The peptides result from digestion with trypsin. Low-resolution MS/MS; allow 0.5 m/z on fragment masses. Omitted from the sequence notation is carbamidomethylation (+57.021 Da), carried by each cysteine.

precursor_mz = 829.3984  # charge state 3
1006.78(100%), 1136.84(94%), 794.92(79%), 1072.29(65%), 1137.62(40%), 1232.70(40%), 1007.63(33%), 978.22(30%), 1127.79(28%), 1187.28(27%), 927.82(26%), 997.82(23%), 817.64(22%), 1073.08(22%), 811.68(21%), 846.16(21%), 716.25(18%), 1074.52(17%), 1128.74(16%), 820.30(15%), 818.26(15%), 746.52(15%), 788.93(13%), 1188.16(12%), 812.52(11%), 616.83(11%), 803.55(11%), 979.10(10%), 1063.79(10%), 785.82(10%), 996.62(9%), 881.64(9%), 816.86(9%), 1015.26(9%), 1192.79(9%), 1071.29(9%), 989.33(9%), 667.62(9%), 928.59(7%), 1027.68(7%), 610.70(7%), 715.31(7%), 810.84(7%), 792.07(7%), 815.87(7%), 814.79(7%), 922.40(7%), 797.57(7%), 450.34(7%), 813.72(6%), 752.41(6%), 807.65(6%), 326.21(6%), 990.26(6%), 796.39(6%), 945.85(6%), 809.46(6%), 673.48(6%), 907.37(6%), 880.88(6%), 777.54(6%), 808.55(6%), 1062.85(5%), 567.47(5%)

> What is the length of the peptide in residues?
Peptide length = 22 residues.

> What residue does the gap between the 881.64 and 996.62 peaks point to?
It works out to 114.98, which fits aspartate (D) (residue mass 115.03).

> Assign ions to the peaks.
326.21 → b3-H2O
567.47 → y10(2+)
610.70 → y11(2+)
667.62 → y12(2+)
796.39 → b7
803.55 → b14(2+)
846.16 → y15(2+)
881.64 → y8
927.82 → y16(2+)
978.22 → y17(2+)
996.62 → y9
1006.78 → y18(2+)
1072.29 → y19(2+)
1136.84 → y20(2+)
1187.28 → y21(2+)

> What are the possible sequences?
ITEMGTYDELLSHDGAFAQFLK
Est. probability: 99%
Alternatives: none in contention

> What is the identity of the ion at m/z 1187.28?
m/z: 1187.28 | Ion: y21(2+) | Description: the last 21 residues (TEMGTYDELLSHDGAFAQFLK), charge 2+

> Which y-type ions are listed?
y8, y9, y10, y11, y12, y15, y16, y17, y18, y19, y20 and y21.

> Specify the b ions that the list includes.
b7 and b14.